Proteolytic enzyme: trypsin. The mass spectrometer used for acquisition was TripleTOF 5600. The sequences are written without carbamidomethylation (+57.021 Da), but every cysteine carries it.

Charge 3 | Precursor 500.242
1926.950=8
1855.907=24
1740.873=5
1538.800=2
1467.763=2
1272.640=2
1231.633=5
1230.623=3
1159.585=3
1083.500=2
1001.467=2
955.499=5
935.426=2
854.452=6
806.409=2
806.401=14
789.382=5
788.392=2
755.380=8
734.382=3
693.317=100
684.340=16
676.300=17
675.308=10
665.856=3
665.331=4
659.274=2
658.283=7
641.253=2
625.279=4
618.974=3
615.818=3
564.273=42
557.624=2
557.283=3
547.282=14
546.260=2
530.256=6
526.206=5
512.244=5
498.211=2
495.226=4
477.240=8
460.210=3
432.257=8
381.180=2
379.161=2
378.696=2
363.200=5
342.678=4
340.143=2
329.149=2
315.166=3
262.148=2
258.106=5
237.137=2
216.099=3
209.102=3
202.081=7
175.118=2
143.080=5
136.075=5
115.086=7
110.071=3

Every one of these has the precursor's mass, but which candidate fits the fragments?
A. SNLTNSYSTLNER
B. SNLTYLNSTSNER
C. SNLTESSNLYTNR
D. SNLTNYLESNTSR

SNLTNYLESNTSR, listed as D.

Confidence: very high
Assignments: imm. Y (136.075), y1 (175.118), b2 (202.081), internal TN (216.099), y2 (262.148), b3 (315.166), y3 (363.200), internal TNY (379.161), y4-17 (460.210), y4 (477.240), b5-18 (512.244), b5 (530.256), y5-18 (546.260), y5 (564.273), b6-18 (675.308), b6-17 (676.300), b6 (693.317), b7-18 (788.392), b7-17 (789.382), b7 (806.401), y9 (1083.500)